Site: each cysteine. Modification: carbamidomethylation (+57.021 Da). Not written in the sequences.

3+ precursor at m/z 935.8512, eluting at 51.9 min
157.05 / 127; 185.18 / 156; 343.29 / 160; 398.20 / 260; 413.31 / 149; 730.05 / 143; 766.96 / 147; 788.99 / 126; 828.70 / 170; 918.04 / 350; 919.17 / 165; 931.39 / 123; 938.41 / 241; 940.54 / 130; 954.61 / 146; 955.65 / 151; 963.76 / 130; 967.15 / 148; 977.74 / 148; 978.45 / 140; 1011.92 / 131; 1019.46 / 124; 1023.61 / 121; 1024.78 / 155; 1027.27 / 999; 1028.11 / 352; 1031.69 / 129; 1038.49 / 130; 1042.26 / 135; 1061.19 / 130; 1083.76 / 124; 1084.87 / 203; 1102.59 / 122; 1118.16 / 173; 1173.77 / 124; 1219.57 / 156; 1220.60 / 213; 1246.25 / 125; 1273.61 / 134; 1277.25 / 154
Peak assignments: 1219.57 y10, 828.70 y14++, 978.45 y17++, 1027.27 y18++, 1083.76 y19++, 185.18 b2, 413.31 b4, 1273.61 b23++, 940.54 y8-NH3, 157.05 a2
Potential peptides: {"AILDLNIPTAQPIILDFDNEKNPIK": "90%"}
PTMs: none
Chemical formula: C128H209N31O39
Precursor mass error: -0.2 ppm
Matched intensity: 32%
Order taken from the database: A1-I2, L3-D4, L5-N6, T9-Q11, P12-L15, D16-P23, I24-K25

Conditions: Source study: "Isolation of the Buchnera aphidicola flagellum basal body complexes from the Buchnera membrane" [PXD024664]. Sample: Buchnera aphidicola str. APS (Acyrthosiphon pisum). The sample was digested using trypsin. Data acquired on Orbitrap Fusion. Fragment masses are of low resolution, good to about 0.5 m/z.